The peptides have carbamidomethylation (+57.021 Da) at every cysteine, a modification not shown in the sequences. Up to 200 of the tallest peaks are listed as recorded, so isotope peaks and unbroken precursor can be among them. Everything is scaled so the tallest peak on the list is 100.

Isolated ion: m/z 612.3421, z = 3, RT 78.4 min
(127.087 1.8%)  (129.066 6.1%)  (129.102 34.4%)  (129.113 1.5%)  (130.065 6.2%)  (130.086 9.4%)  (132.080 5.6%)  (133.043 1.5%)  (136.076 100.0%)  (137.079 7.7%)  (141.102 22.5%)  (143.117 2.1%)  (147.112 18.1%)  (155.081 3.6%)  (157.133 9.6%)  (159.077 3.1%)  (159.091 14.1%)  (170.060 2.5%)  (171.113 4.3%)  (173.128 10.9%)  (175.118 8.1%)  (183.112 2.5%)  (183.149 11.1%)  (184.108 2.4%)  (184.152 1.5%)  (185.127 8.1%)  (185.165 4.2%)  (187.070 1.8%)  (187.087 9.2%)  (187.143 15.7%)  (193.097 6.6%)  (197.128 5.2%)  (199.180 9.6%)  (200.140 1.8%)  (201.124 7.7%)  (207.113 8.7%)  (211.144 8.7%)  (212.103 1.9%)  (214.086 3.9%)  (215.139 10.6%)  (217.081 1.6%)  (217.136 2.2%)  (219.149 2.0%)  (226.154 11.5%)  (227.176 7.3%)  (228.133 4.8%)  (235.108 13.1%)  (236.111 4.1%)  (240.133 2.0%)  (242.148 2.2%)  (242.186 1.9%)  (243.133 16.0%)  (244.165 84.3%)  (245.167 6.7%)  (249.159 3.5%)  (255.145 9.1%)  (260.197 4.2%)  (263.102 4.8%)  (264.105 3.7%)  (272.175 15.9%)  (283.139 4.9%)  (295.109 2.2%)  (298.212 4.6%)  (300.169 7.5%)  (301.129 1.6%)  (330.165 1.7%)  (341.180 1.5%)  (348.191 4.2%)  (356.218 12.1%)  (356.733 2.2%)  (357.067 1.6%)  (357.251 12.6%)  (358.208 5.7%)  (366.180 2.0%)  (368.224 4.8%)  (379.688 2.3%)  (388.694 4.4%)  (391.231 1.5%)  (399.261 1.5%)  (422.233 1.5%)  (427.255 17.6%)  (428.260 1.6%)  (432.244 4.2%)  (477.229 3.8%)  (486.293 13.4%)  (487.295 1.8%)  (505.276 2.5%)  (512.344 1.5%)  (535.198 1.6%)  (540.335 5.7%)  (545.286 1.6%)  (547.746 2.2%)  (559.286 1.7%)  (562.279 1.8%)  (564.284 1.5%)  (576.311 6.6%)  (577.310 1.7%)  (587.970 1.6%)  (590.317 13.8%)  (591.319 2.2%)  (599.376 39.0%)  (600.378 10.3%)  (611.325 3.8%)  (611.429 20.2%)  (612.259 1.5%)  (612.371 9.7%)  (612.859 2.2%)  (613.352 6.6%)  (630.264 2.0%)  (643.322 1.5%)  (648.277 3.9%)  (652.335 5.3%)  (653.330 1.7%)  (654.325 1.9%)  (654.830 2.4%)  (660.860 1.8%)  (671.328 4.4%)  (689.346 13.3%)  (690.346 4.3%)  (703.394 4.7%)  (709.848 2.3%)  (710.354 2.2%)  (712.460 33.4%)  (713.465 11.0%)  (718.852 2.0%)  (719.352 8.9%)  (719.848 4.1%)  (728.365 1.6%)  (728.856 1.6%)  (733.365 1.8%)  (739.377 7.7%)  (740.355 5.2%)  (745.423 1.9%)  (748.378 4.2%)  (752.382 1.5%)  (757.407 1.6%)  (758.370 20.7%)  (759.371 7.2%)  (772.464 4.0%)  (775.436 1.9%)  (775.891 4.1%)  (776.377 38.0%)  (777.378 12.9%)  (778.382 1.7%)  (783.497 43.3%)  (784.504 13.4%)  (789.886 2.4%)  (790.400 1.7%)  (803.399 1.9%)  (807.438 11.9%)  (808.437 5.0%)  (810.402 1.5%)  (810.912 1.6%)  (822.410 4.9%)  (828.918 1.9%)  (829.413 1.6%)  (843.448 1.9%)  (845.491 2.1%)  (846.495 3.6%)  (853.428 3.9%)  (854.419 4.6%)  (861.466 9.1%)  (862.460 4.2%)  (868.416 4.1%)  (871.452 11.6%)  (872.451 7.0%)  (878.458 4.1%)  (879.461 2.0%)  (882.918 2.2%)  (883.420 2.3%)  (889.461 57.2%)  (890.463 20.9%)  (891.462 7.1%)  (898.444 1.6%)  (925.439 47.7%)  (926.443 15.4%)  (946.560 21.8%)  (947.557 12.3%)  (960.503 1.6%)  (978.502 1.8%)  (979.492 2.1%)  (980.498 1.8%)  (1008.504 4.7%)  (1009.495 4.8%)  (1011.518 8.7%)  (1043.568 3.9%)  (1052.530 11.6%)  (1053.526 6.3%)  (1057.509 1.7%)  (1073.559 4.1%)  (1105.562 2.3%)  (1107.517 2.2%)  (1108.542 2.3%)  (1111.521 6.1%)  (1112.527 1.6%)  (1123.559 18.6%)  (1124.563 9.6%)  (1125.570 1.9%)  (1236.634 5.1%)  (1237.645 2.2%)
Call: KLSTSGDSLYAILEIPK
How sure: very strong
Close rivals: none found
Modified residues: none | Elemental formula: C83H139N19O27 | Calculated monoisotopic mass: 1834.0088 Da | Explained intensity: 62% | Bonds covered: 11 of 16 | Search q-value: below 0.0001
Labelled peaks: 147.11 is y1, 244.17 is y2, 357.25 is y3, 486.29 is y4, 599.38 is y5, 712.46 is y6, 356.73 is y6^2, 783.50 is y7, 946.56 is y8, 242.19 is b2, 689.35 is b7, 776.38 is b8, 388.69 is b8^2, 889.46 is b9, 1052.53 is b10, 1123.56 is b11, 562.28 is b11^2, 1236.63 is b12, 129.10 is y1-18, 130.09 is y1-17, 226.15 is y2-18, 671.33 is b7-18, 758.37 is b8-18, 379.69 is b8-18^2, 871.45 is b9-18, 1105.56 is b11-18, 748.38 is a8, 861.47 is a9, 157.13 is internal AI-28, 173.13 is internal LS-28, 183.11 is internal LS-18, 183.15 is internal IP-28, 185.13 is internal AI, 199.18 is internal IL-28, 201.12 is internal LS, 207.11 is internal YA-28, 211.14 is internal IP, 215.14 is internal LE-28, 227.18 is internal IL, 235.11 is internal YA, 243.13 is internal LE, 298.21 is internal AIL, 348.19 is internal LYA, 356.22 is internal ILE, 427.26 is internal AILE, 136.08 is imm. Y, 137.08 is imm. Y 13C, 184.15 is internal IP-28 13C, 236.11 is internal YA 13C, 245.17 is y2 13C, 428.26 is internal AILE 13C, 487.30 is y4 13C, 600.38 is y5 13C, 690.35 is b7 13C, 713.47 is y6 13C, 759.37 is b8-18 13C, 777.38 is b8 13C, 778.38 is b8 13C2, 784.50 is y7 13C, 872.45 is b9-18 13C, 890.46 is b9 13C, 891.46 is b9 13C2, 947.56 is y8 13C, 1053.53 is b10 13C, 1124.56 is b11 13C, 1125.57 is b11 13C2, 1237.65 is b12 13C
Probable second peptide in the scan: LWGESFFNPK, charge 2, m/z 612.81; its peaks: 300.17 is b2, 358.21 is y3, 505.28 is y4, 739.38 is y6, 868.42 is y7, 925.44 is y8, 1111.52 is y9

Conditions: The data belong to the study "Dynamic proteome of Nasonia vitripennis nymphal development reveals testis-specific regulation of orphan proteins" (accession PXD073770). Derived from Nasonia vitripennis. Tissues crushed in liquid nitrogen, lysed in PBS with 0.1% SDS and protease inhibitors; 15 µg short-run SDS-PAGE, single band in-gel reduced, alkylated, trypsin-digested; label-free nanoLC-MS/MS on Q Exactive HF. The digesting enzyme was trypsin. The measurements were made on Q Exactive HF.